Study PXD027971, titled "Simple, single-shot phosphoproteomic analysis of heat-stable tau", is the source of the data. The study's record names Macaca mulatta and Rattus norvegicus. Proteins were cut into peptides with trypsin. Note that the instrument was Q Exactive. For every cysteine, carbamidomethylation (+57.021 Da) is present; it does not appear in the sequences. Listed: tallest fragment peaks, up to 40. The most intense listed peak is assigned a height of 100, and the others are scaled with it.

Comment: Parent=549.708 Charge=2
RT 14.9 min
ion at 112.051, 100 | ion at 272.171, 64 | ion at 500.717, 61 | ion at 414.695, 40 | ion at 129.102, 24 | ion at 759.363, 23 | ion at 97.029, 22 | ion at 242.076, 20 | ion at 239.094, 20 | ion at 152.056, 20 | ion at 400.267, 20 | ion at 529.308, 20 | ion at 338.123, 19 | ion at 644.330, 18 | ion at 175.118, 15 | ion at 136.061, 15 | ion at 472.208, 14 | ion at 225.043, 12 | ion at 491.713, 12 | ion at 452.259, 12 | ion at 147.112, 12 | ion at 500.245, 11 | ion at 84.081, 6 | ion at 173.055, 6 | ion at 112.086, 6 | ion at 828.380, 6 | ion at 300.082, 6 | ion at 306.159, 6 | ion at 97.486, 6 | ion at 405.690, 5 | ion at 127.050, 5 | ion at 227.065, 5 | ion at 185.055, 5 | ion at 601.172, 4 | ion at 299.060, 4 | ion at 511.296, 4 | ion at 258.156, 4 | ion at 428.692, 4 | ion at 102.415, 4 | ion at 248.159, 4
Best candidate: GDS[+79.9663]DDEKPR, probability 0.99
Monoisotopic mass: 1097.4026 Da | Intensity explained: 50% | Bonds covered: 7 of 8 | Source protein: Apoptotic chromatin condensation inducer in the nucleus (ACIN1, A0A1D5QZ94)
Matched peaks: 84.081 [Imm-K-NH3], 112.086 [Imm-R-NH3], 173.055 [b2], 175.118 [y1], 242.076 [b3-H3PO4], 272.171 [y2], 400.267 [y3], 414.695 [y7-H3PO4^2], 472.208 [y8-H3PO4^2], 500.717 [prec-H3PO4^2], 511.296 [y4-H2O], 529.308 [y4], 601.172 [b6-H3PO4], 644.330 [y5], 759.363 [y6], 828.380 [y7-H3PO4]